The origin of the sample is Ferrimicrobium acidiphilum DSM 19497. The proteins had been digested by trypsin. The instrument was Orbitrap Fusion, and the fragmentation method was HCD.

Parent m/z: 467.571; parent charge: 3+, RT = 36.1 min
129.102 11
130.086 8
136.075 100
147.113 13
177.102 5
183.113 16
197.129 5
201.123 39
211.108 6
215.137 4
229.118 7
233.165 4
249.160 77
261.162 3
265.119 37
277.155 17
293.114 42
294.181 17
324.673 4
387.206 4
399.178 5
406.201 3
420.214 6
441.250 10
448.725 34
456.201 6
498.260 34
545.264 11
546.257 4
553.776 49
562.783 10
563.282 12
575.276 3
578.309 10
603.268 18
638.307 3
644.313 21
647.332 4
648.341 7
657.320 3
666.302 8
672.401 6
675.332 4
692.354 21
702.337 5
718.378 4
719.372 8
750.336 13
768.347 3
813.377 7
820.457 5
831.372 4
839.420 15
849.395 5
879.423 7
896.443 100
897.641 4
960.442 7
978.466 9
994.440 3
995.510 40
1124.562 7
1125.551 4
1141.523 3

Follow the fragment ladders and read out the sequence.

Precursor m/z 467.571 at 3+ works out to 1399.691 Da neutral mass.

y ions, from the C-terminus, starting at water plus a proton (19.018):
y1 147.113: +128.095 = K
y2 294.181: +147.068 = F
y3 441.250: +147.069 = F
y4 578.309: +137.059 = H
y5 692.354: +114.045 = N
y6 839.420: +147.066 = F
y7 896.443: +57.023 = G
y8 995.510: +99.067 = V
y9 1124.562: +129.052 = E
MH+ - last y ion: 276.14 = possibly L/I + Y

Stepping through the b ions from the N-terminus, beginning from a proton (1.007):
b2 277.155: +276.148 = possibly L/I + Y
b3 406.201: +129.046 = E

Reading, N- to C-terminus: {276.148}EVGFNHFFK (unresolved stretches are given as masses).

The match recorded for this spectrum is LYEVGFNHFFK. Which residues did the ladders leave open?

276.148 Da is LY, whose residues add up to 276.147.
Its calculated mass is 1399.692 Da, and the precursor gives 1399.691.

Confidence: 0.99
Explained peaks:
129.102: y1-H2O
130.086: y1-NH3
136.075: imm. Y
147.113: y1
201.123: int EV-CO
211.108: int EV-H2O
229.118: int EV
249.160: a2
265.119: int YE-CO
277.155: b2
293.114: int YE
294.181: y2
399.178: int FNH
406.201: b3
420.214: y6 2+
441.250: y3
448.725: y7 2+
456.201: int GFNH
498.260: y8 2+
545.264: b9-H2O 2+
553.776: y9-H2O 2+
562.783: y9 2+
563.282: y9 2+ isotope
578.309: y4
644.313: y10 2+
675.332: y5-NH3
692.354: y5
839.420: y6
879.423: y7-NH3
896.443: y7
995.510: y8
1124.562: y9